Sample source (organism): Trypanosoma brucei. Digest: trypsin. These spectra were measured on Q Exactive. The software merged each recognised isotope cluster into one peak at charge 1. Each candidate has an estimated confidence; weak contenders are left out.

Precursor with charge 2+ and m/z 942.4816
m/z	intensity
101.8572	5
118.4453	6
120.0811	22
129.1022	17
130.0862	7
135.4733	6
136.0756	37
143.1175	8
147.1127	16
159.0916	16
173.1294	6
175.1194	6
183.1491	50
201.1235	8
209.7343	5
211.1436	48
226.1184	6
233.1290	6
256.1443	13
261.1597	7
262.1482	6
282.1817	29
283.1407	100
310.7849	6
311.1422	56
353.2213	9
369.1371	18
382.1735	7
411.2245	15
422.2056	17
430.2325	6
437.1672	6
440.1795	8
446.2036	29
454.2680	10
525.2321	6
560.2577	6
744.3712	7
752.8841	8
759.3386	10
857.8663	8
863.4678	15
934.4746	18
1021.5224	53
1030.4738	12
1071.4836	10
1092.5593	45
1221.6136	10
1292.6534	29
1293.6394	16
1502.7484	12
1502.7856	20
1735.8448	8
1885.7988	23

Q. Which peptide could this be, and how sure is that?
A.
#1 FYAPLAEASATINISGMK	99%

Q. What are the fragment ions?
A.
y1: 147.1127
y4: 422.2056
y8: 863.4678
y10: 1021.5224
y11: 1092.5593
y12: 1221.6136
y13: 1292.6534
y15: 1502.7856
b2: 311.1422
b3: 382.1735
y1-H2O: 129.1022
y1-NH3: 130.0862
a2: 283.1407
internal IS-CO: 173.1294
internal PL-CO: 183.1491
internal IS: 201.1235
internal PL: 211.1436
internal APL: 282.1817
internal PLAE: 411.2245
immonium F: 120.0811
immonium Y: 136.0756

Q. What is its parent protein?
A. Phosphatase-like protein, putative (TB927.1.3200, Q4GYQ3), residues 70 to 87.

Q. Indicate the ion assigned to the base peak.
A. Ion: a2. m/z: 283.1407. Corresponds to the first 2 residues (FY), charge 1+, minus CO.

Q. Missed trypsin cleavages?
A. No.

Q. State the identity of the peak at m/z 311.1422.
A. m/z: 311.1422 | Ion: b2 | Description: the first 2 residues (FY), charge 1+